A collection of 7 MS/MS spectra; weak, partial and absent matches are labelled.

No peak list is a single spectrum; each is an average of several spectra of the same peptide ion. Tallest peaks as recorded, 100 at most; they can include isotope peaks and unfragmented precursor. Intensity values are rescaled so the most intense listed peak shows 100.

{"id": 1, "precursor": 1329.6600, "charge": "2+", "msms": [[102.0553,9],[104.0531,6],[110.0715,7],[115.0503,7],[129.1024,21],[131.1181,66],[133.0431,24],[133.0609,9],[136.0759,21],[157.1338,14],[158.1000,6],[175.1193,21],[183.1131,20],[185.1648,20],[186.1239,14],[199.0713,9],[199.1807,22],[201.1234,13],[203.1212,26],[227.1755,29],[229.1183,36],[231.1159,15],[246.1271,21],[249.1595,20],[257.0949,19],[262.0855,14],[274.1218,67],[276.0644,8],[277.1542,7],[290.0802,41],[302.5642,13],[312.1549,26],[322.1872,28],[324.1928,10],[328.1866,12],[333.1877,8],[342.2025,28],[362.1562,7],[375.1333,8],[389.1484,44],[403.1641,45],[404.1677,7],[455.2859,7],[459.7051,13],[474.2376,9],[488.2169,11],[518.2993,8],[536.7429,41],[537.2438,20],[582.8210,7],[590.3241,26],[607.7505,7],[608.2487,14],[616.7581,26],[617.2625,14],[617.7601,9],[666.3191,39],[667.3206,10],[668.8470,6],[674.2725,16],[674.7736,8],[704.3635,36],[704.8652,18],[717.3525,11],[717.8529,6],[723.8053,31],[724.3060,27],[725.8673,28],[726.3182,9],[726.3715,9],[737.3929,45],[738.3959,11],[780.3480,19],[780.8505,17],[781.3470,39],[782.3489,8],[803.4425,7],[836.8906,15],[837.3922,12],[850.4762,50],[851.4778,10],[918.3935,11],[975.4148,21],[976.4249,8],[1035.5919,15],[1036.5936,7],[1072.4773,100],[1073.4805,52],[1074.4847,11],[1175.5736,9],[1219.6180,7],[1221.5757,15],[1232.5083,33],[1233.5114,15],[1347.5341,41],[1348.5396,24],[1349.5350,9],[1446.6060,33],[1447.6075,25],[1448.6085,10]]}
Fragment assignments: 175.1193 is y1 | 322.1872 is y2 | 666.3191 is y5 | 781.3470 is y6 | 1072.4773 is y9 | 1232.5083 is y10 | 1347.5341 is y11 | 674.2725 is y11 2+ | 1446.6060 is y12 | 723.8053 is y12 2+ | 780.3480 is y13 2+ | 836.8906 is y14 2+ | 324.1928 is int EVL-H2O | 328.1866 is int IVD | 342.2025 is int EVL | 375.1333 is int VDC[Carbamidomethyl] | 389.1484 is int C[Carbamidomethyl]EV | 403.1641 is int LC[Carbamidomethyl]E | 455.2859 is int EVLI | 488.2169 is int IVDC[Carbamidomethyl] | 102.0553 is imm(E) | 110.0715 is imm(H) | 133.0431 is imm(C(cam)) | 404.1677 is int LC[Carbamidomethyl]E iso1 | 667.3206 is y5 iso1 | 674.7736 is y11 2+ iso1 | 724.3060 is y12 2+ iso1 | 780.8505 is y13 2+ iso1 | 782.3489 is y6 iso1 | 837.3922 is y14 2+ iso1 | 1073.4805 is y9 iso1 | 1074.4847 is y9 iso2 | 1233.5114 is y10 iso1 | 1348.5396 is y11 iso1 | 1349.5350 is y11 iso2 | 1447.6075 is y12 iso1 | 1448.6085 is y12 iso2
Candidate: RLSKLC[Carbamidomethyl]EVLIVDC[Carbamidomethyl]PGHDSQEFR
Confidence in the match: confident, 99%
Bond coverage: 10 of 21

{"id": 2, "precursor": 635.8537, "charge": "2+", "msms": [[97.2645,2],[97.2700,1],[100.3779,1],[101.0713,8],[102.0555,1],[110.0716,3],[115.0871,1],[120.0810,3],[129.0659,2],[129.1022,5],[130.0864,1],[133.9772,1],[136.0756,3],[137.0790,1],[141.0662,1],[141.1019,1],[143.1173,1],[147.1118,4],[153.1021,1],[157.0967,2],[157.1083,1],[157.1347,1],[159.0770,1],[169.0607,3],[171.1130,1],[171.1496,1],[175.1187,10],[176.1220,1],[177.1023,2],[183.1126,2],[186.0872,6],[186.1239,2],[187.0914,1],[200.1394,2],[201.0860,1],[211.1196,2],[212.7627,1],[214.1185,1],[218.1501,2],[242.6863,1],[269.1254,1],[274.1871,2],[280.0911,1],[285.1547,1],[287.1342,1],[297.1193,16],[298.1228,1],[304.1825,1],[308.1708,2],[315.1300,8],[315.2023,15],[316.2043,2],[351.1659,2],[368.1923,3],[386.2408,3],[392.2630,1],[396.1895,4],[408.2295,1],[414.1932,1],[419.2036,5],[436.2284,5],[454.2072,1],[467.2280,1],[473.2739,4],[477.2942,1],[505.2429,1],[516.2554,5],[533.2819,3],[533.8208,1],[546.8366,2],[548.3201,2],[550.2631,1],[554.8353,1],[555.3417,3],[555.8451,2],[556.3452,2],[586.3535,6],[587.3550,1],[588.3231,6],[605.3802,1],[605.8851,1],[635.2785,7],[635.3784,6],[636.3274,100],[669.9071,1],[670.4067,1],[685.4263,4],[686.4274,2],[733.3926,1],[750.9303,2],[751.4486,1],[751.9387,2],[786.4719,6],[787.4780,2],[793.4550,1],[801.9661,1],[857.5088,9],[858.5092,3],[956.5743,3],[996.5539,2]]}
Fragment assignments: 147.1118 is y1 | 218.1501 is y2 | 315.2023 is y3 | 386.2408 is y4 | 473.2739 is y5 | 586.3535 is y6 | 685.4263 is y7 | 786.4719 is y8 | 857.5088 is y9 | 956.5743 is y10 | 315.1300 is b3 | 414.1932 is b4 | 129.1022 is y1-H2O | 130.0864 is y1-NH3 | 200.1394 is y2-H2O | 533.8208 is y11-H2O 2+ | 169.0607 is b2-H2O | 297.1193 is b3-H2O | 396.1895 is b4-H2O | 467.2280 is b5-H2O | 102.0555 is a1 | 159.0770 is a2 | 287.1342 is a3 | 143.1173 is int VA-CO | 171.1130 is int VA | 186.0872 is int GQ | 285.1547 is int GQV | 101.0713 is imm(Q) | 187.0914 is int GQ iso1 | 298.1228 is b3-H2O iso1 | 316.2043 is y3 iso1 | 587.3550 is y6 iso1 | 686.4274 is y7 iso1 | 787.4780 is y8 iso1 | 858.5092 is y9 iso1
Candidate: Q[Deamidated]GQVATVLSAPAK
Confidence in the match: likely, 80%
Close rivals: QGQ[Deamidated]VATVLSAPAK - unlikely, 20%
The site of the modification is ambiguous.

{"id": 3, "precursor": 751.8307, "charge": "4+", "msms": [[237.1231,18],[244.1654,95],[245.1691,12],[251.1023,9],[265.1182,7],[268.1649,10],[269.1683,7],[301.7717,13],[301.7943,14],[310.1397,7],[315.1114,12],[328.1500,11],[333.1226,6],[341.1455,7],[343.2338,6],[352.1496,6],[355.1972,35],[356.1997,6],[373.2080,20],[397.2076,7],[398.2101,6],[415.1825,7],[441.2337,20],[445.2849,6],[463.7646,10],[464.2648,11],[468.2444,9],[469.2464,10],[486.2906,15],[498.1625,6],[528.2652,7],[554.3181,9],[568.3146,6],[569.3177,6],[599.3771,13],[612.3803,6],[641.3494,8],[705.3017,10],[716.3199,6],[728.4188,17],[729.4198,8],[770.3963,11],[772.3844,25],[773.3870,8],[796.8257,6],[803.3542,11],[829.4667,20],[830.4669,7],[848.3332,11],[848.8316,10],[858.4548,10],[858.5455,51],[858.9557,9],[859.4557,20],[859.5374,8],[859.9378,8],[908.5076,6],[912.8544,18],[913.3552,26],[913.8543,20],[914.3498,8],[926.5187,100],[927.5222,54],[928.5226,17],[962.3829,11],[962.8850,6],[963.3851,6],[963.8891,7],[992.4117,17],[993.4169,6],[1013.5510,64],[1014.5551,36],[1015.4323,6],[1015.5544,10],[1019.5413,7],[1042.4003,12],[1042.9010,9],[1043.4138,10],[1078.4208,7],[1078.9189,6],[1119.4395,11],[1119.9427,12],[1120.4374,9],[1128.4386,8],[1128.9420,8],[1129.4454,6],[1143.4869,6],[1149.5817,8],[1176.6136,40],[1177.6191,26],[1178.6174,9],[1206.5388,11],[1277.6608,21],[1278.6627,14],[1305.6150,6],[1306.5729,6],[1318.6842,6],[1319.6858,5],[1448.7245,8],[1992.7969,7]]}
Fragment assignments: 244.1654 is y2 | 373.2080 is y3 | 486.2906 is y4 | 599.3771 is y5 | 728.4188 is y6 | 829.4667 is y7 | 926.5187 is y8 | 463.7646 is y8 2+ | 1013.5510 is y9 | 1176.6136 is y10 | 1277.6608 is y11 | 355.1972 is y3-H2O | 908.5076 is y8-H2O | 1306.5729 is y24-NH3 2+ | 237.1231 is int TY-CO | 251.1023 is int YS | 265.1182 is int TY | 310.1397 is int PTE-H2O | 328.1500 is int PTE | 333.1226 is int CGAT | 341.1455 is int PDQ | 352.1496 is int TYS | 415.1825 is int SPTE | 441.2337 is int PTEL | 554.3181 is int PTELI | 245.1691 is y2 iso1 | 356.1997 is y3-H2O iso1 | 464.2648 is y8 2+ iso1 | 729.4198 is y6 iso1 | 830.4669 is y7 iso1 | 927.5222 is y8 iso1 | 928.5226 is y8 iso2 | 1014.5551 is y9 iso1 | 1015.5544 is y9 iso2 | 1177.6191 is y10 iso1 | 1178.6174 is y10 iso2 | 1278.6627 is y11 iso1
Candidate: C[Carbamidomethyl]KSPDQYGDNCEVCGATYSPTELIEPK
Confidence in the match: probable, 90%
Bond coverage: 10 of 26

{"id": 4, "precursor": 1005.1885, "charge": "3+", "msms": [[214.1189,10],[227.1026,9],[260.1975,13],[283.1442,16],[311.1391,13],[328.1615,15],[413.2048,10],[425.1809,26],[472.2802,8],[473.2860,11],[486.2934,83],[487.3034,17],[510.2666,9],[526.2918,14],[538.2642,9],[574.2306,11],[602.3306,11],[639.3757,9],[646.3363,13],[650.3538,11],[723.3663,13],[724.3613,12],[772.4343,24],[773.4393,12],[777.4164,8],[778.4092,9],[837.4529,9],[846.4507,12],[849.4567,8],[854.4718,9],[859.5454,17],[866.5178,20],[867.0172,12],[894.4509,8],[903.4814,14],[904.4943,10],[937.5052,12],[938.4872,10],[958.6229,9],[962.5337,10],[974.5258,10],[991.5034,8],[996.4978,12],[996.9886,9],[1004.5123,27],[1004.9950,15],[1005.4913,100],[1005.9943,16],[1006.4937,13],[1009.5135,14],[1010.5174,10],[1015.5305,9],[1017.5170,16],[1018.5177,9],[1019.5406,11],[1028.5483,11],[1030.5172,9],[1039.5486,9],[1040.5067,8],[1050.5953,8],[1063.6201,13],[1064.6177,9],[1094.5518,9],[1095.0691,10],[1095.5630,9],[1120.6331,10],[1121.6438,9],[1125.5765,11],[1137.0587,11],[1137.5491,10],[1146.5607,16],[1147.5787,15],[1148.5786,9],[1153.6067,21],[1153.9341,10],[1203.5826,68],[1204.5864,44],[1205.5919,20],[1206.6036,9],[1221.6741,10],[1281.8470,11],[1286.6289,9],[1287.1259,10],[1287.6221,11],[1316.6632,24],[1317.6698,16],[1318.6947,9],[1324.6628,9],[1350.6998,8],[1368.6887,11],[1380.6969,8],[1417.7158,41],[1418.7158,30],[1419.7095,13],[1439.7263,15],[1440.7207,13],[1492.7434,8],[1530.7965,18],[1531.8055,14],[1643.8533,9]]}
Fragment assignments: 473.2860 is y4 | 602.3306 is y5 | 772.4343 is y7 | 903.4814 is y8 | 1017.5170 is y9 | 1146.5607 is y10 | 1203.5826 is y11 | 1316.6632 is y12 | 1417.7158 is y13 | 1530.7965 is y14 | 1028.5483 is y19 2+ | 849.4567 is b15 2+ | 1019.5406 is y19-H2O 2+ | 413.2048 is int PVSE | 526.2918 is int PVSEL | 639.3757 is int PVSELI | 773.4393 is y7 iso1 | 904.4943 is y8 iso1 | 1018.5177 is y9 iso1 | 1147.5787 is y10 iso1 | 1148.5786 is y10 iso2 | 1204.5864 is y11 iso1 | 1205.5919 is y11 iso2 | 1206.6036 is y11 iso3 | 1317.6698 is y12 iso1 | 1318.6947 is y12 iso2 | 1418.7158 is y13 iso1 | 1419.7095 is y13 iso2 | 1531.8055 is y14 iso1
Candidate: NLTELK[Carboxy]NTPVSELITLGENMGLENLAR
Confidence in the match: confident, 99%
Bond coverage: 11 of 26

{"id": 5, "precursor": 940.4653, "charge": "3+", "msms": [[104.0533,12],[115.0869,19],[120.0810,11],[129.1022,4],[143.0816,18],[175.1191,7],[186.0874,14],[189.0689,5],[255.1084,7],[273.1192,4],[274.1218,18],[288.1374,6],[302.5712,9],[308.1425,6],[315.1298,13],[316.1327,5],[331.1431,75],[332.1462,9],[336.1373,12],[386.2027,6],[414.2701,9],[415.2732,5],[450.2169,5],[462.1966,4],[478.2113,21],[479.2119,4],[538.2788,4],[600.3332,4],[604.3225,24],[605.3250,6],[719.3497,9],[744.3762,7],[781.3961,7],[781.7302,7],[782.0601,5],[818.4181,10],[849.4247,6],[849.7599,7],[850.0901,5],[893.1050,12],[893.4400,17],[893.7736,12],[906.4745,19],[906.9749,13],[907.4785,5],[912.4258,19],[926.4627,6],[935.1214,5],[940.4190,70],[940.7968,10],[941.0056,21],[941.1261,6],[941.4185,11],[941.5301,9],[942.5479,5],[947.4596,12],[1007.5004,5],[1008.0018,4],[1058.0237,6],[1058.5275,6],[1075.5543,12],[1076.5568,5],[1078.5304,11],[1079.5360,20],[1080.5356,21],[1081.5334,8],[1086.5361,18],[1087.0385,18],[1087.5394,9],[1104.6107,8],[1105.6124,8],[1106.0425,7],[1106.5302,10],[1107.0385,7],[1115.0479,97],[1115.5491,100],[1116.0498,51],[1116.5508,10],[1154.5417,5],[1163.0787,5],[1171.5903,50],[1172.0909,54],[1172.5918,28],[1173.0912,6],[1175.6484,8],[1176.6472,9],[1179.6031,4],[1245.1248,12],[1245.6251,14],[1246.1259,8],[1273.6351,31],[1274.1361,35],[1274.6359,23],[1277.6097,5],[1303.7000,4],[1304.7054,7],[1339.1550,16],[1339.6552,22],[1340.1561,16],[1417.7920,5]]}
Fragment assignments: 175.1191 is y1 | 604.3225 is y5 | 719.3497 is y6 | 818.4181 is y7 | 947.4596 is y8 | 1075.5543 is y9 | 538.2788 is y9 2+ | 1277.6097 is y11 | 744.3762 is y13 2+ | 906.4745 is y16 2+ | 1007.5004 is y18 2+ | 1058.0237 is y19 2+ | 1086.5361 is y20 2+ | 1115.0479 is y21 2+ | 1171.5903 is y22 2+ | 1245.1248 is y23 2+ | 1273.6351 is y24 2+ | 849.4247 is y24 3+ | 1339.1550 is y25 2+ | 893.1050 is y25 3+ | 143.0816 is b1 | 274.1218 is b2 | 331.1431 is b3 | 478.2113 is b4 | 1106.0425 is y21-H2O 2+ | 1106.5302 is y21-NH3 2+ | 1163.0787 is y22-NH3 2+ | 115.0869 is a1 | 450.2169 is a4 | 189.0689 is int MG | 336.1373 is int MGF | 104.0533 is imm(M) | 120.0810 is imm(F) | 332.1462 is b3 iso1 | 479.2119 is b4 iso1 | 605.3250 is y5 iso1 | 849.7599 is y24 3+ iso1 | 850.0901 is y24 3+ iso2 | 893.4400 is y25 3+ iso1 | 893.7736 is y25 3+ iso2 | 906.9749 is y16 2+ iso1 | 907.4785 is y16 2+ iso2 | 1008.0018 is y18 2+ iso1 | 1058.5275 is y19 2+ iso1 | 1076.5568 is y9 iso1 | 1087.0385 is y20 2+ iso1 | 1087.5394 is y20 2+ iso2 | 1107.0385 is y21-NH3 2+ iso1 | 1115.5491 is y21 2+ iso1 | 1116.0498 is y21 2+ iso2 | 1116.5508 is y21 2+ iso3 | 1172.0909 is y22 2+ iso1 | 1172.5918 is y22 2+ iso2 | 1173.0912 is y22 2+ iso3 | 1245.6251 is y23 2+ iso1 | 1246.1259 is y23 2+ iso2 | 1274.1361 is y24 2+ iso1 | 1274.6359 is y24 2+ iso2 | 1339.6552 is y25 2+ iso1 | 1340.1561 is y25 2+ iso2
Candidate: [Carbamyl]-VMGFIGGTSDRPAPISDKEVDAIMNR
Confidence in the match: confident, 99%
Bond coverage: 17 of 25

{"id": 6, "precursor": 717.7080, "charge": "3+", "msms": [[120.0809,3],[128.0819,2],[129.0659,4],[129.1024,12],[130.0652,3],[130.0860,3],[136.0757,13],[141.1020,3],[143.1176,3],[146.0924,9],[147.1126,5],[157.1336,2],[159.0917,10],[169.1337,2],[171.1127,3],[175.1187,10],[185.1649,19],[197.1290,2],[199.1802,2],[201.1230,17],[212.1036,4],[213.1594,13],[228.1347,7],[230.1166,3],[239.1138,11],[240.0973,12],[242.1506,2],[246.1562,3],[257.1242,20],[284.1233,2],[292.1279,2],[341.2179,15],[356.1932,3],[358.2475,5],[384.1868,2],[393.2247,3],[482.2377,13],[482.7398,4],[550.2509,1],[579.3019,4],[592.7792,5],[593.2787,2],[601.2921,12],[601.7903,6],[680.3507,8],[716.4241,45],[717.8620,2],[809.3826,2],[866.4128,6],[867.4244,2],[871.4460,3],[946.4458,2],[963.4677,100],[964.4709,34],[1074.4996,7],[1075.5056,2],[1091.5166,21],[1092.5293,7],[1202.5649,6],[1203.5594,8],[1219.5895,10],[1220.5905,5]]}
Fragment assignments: 175.1187 is y1 | 246.1562 is y2 | 393.2247 is y3 | 579.3019 is y4 | 680.3507 is y5 | 809.3826 is y6 | 866.4128 is y7 | 963.4677 is y8 | 482.2377 is y8 2+ | 1091.5166 is y9 | 1219.5895 is y10 | 201.1230 is b2 | 946.4458 is y8-NH3 | 1074.4996 is y9-NH3 | 1202.5649 is y10-NH3 | 601.2921 is y10-H2O 2+ | 871.4460 is b15-NH3 2+ | 185.1649 is int IV-CO | 213.1594 is int IV | 228.1347 is int VQ | 257.1242 is int QQ | 284.1233 is int PGE | 341.2179 is int IVQ | 356.1932 is int VQQ | 120.0809 is imm(F) | 159.0917 is imm(W) | 482.7398 is y8 2+ iso1 | 601.7903 is y10-H2O 2+ iso1 | 867.4244 is y7 iso1 | 964.4709 is y8 iso1 | 1075.5056 is y9-NH3 iso1 | 1092.5293 is y9 iso1 | 1203.5594 is y10-NH3 iso1 | 1220.5905 is y10 iso1
Candidate: VTPEHRIVQQPGETWFAR
Confidence in the match: confident, 99%
Bond coverage: 11 of 17

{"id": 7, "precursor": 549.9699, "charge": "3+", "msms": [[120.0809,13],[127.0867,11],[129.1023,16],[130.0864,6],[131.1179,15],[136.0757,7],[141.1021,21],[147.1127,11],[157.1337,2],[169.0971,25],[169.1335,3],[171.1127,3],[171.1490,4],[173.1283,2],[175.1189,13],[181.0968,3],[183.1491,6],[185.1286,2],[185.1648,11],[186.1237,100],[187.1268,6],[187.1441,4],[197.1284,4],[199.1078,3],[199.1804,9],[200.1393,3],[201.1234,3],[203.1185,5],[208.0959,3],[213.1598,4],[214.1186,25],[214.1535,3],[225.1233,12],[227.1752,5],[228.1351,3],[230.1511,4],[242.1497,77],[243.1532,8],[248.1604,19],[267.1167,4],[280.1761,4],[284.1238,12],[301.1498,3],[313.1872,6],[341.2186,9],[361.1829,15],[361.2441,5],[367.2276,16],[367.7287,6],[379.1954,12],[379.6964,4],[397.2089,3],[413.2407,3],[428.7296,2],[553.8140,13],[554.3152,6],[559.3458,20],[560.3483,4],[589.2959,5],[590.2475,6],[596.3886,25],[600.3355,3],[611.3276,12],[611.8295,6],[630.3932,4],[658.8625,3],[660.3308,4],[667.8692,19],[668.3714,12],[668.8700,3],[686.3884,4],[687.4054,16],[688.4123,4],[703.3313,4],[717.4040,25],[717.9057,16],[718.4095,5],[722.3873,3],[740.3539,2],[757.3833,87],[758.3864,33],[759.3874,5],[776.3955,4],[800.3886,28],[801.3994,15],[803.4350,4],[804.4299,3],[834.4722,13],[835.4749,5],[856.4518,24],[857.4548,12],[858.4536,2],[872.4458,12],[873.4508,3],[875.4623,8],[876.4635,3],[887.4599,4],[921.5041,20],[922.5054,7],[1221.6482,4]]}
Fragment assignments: 147.1127 is y1 | 248.1604 is y2 | 361.2441 is y3 | 559.3458 is y5 | 280.1761 is y5 2+ | 687.4054 is y7 | 834.4722 is y8 | 921.5041 is y9 | 214.1186 is b2 | 313.1872 is b3 | 129.1023 is y1-H2O | 130.0864 is y1-NH3 | 230.1511 is y2-H2O | 186.1237 is a2 | 413.2407 is int PTIT | 120.0809 is imm(F) | 187.1268 is a2 iso1 | 560.3483 is y5 iso1 | 688.4123 is y7 iso1 | 835.4749 is y8 iso1 | 922.5054 is y9 iso1
Candidate: NVVLDK[Carboxymethyl]SFGAPTITK
Confidence in the match: confident, 99%
Bond coverage: 9 of 14

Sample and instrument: Source species: Escherichia coli. Fragmentation type: HCD.